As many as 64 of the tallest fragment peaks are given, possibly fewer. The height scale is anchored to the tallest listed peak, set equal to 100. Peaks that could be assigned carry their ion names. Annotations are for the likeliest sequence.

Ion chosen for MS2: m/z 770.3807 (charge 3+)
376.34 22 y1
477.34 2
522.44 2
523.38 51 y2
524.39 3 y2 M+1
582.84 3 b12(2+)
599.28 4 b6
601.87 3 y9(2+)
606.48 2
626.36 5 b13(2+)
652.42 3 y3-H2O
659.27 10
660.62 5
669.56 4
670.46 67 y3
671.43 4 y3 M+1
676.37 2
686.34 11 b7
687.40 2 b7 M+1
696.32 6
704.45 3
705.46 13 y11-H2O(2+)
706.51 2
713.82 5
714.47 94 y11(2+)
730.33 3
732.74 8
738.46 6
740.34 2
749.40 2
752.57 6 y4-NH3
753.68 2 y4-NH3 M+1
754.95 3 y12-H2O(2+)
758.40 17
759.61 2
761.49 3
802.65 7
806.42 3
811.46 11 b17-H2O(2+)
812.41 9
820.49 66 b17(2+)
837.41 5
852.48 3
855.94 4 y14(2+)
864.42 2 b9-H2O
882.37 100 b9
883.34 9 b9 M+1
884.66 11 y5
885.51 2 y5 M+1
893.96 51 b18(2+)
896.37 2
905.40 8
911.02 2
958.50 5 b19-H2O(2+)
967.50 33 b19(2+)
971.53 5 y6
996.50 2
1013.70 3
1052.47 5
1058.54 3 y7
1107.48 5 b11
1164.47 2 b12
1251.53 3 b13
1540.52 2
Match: [Acetyl]-ASSHSSSPVPQGSSSDVFFK[TMT6plex] [very strong, 99%]
Elemental formula: C98[13C]4H154N25[15N]O35; Monoisotopic mass: 2308.1174 Da; Precursor mass error: +1.2 ppm; Matched intensity: 81%; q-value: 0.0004; Observed mass: 2308.120 Da; Residues whose order the peaks leave open: A1-S6, P8-V9, P10-Q11, D16-V17

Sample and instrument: Sample species: Homo sapiens. Recorded for this sample: run type: fraction series; strain: Jurkat; material: cells; health: T-cell acute lymphoblastic leukemia cell line; time: 4 hours; tmt channels: vehicle (DMSO) x3, ALV1 1 µM, ALV2 1 µM; fraction: 2. Proteins were digested with trypsin. Fragmentation: CID; instrument: Orbitrap Fusion Lumos. Fragment m/z values are accurate only to about 0.5.